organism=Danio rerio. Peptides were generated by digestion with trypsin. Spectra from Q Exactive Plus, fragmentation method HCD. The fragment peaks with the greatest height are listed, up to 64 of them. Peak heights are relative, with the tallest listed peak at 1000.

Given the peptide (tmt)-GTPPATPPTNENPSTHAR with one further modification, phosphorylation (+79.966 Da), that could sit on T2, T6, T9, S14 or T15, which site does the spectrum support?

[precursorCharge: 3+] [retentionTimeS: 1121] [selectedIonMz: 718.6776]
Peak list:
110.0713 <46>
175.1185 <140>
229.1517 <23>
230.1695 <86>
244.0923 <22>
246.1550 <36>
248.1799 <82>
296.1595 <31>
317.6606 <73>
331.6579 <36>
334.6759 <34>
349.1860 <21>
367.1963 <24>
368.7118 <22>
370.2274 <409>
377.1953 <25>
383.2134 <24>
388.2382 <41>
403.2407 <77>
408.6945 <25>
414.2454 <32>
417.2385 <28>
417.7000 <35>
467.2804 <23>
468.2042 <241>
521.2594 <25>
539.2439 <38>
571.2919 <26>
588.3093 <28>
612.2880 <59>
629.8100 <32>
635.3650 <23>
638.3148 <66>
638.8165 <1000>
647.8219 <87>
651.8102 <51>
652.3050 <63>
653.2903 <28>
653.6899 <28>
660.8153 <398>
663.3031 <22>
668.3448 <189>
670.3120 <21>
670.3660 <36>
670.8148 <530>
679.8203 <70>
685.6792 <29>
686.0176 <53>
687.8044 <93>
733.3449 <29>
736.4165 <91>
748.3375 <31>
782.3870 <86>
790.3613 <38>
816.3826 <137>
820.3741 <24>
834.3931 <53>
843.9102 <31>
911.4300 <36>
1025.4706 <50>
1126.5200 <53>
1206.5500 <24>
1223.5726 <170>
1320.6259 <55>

Placement on T2 fits b2 at 468.2042, b5 at 733.3449 and y16++ at 843.9102; placement on T6 does not. What is seen for b2 at 468.2042, y12++ at 660.8153 and y11 at 1223.5726 fits T2 and does not fit T9. There is a fit between b2 at 468.2042, y12++ at 660.8153 and y6 at 668.3448 and T2, and none between b2 at 468.2042, y12++ at 660.8153 and y6 at 668.3448 and S14. Localized to T2: (tmt)-GT(ph)PPATPPTNENPSTHAR.

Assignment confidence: 0.99
Ion assignments: 175.1185: y1 +R, 246.1550: y2 +A, 383.2134: y3 +H, 571.2919: y5 +ST, 668.3448: y6 +P, 334.6759: y6++, 782.3870: y7 +N, 911.4300: y8 +E, 1025.4706: y9 +N, 1126.5200: y10 +T, 1223.5726: y11 +P, 612.2880: y11++, 1320.6259: y12 +P, 660.8153: y12++, 843.9102: y16++, 468.2042: b2 +(tmt)-GT(ph), 733.3449: b5 +PPA, 834.3931: b6 +T, 1206.5500: y11-NH3, 651.8102: y12-H2O++, 652.3050: y12-NH3++, 370.2274: b2-H3PO4, 467.2804: b3-H3PO4, 635.3650: b5-H3PO4, 736.4165: b6-H3PO4, 816.3826: b6-H2O, 686.0176: precursor-H3PO4+++, 244.0923: NE internal, 296.1595: TPP internal, 367.1963: PPAT internal, 539.2439: PPTNE internal, 653.2903: PPTNEN internal, 110.0713: imm. H, 230.1695: whole tag